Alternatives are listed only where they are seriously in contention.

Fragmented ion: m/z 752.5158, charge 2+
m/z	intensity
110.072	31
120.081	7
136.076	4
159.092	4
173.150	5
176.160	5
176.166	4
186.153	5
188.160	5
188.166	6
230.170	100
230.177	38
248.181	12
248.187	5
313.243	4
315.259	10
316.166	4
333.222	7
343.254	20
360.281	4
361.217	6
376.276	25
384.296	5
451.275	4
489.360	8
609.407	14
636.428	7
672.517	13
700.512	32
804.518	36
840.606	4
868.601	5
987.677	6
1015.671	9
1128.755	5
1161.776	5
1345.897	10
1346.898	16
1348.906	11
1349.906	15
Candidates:
1. [+229.1629]-LK[+229.1629]PAFIK[+229.1629] 70%
Marked peaks:
ion	m/z
cleaved tag	230.170
y5+	804.518
b2+	700.512
y1+	376.276
b1+	343.254
a2+	672.517
a1+	315.259
b5+	1015.671
y2+	489.360
y3+	636.428
immonium F	120.081
a5+	987.677
b6+	1128.755
b4+	868.601
y6+	1161.776
internal PAF	316.166
a4+	840.606

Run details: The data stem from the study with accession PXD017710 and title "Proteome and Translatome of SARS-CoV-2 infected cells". Sample species: Homo sapiens. Sample conditions: run type: fraction series; material: cells; fraction: 8. The proteins had been digested by trypsin. The measurements used Q Exactive HF as the mass spectrometer and HCD for fragmentation.